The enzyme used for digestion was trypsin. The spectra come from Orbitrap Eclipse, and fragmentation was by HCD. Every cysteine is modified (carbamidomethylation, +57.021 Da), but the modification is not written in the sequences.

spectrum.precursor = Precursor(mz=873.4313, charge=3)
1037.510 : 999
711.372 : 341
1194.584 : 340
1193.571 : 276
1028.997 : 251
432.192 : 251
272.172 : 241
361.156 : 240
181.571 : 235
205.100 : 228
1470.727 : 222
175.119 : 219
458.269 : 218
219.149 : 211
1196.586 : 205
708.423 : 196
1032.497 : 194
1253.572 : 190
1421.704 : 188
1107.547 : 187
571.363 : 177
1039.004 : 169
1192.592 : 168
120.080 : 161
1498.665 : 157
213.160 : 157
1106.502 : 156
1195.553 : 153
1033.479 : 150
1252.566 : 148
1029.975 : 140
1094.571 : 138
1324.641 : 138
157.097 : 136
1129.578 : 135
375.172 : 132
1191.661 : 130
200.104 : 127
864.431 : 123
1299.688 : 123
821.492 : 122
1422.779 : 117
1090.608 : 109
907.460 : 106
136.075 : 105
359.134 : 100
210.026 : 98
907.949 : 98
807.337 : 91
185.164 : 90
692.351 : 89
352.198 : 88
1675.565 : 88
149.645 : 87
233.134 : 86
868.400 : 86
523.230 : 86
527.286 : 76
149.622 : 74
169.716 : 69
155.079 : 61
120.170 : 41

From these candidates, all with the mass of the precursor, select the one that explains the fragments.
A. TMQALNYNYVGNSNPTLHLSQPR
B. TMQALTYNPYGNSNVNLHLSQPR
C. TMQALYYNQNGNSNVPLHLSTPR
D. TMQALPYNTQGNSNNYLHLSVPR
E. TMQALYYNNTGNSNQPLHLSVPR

D

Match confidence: 0.99
Explained peaks: y18²⁺ 1037.510 | y18-NH3²⁺ 1028.997 | b4 432.192 | y2 272.172 | b3 361.156 | a2 205.100 | y13 1470.727 | y1 175.119 | y4 458.269 | y6 708.423 | y5 571.363 | y20²⁺ 1129.578 | y11 1299.688 | y7 821.492 | y16²⁺ 907.460 | immonium Y 136.075